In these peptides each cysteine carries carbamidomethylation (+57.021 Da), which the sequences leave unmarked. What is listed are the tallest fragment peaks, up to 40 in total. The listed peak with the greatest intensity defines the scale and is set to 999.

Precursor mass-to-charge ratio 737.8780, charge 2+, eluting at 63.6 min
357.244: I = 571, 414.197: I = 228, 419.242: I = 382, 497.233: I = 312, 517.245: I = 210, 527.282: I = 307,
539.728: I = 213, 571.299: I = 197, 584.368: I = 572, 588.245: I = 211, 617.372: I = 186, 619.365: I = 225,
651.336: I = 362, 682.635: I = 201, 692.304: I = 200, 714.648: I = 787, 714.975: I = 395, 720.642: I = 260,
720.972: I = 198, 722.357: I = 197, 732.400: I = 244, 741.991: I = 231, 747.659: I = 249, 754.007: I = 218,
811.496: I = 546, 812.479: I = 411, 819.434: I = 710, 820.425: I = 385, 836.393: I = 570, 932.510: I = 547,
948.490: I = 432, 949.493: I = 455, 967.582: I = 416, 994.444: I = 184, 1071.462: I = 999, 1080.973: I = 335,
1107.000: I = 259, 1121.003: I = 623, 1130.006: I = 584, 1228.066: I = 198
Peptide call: unknown
Precursor neutral mass: 1473.741 Da

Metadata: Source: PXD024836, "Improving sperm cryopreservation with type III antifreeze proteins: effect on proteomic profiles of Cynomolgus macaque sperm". Experimental condition: organism: Macaca fascicularis; material: sperm. Protease: trypsin. Recorded on timsTOF Pro.